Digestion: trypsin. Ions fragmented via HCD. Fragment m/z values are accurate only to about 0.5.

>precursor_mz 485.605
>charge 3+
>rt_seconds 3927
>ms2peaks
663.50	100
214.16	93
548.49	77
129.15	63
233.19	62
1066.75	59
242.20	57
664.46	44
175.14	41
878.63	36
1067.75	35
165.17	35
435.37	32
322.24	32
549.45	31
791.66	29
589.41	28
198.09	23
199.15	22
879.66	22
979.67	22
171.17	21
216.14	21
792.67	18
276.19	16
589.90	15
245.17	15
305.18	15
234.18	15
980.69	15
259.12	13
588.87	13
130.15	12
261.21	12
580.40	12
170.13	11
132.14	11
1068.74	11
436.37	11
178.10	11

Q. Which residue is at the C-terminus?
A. Residue: arginine (R).

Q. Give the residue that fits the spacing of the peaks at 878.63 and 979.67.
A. Gap of 101.04 observed, consistent with residue mass 101.05 for threonine (T).

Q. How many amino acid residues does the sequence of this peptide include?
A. 12 residues in total.

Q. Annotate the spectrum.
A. 175.14 y1, 233.19 a2, 261.21 b2, 305.18 y2-NH3, 322.24 y2, 435.37 y3, 436.37 y3 iso1, 548.49 y4, 549.45 y4 iso1, 663.50 y5, 791.66 y6, 792.67 y6 iso1, 878.63 y7, 879.66 y7 iso1, 979.67 y8, 980.69 y8 iso1, 1066.75 y9, 1067.75 y9 iso1

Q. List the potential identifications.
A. LFQSTSKDLLFR
Probability: 99%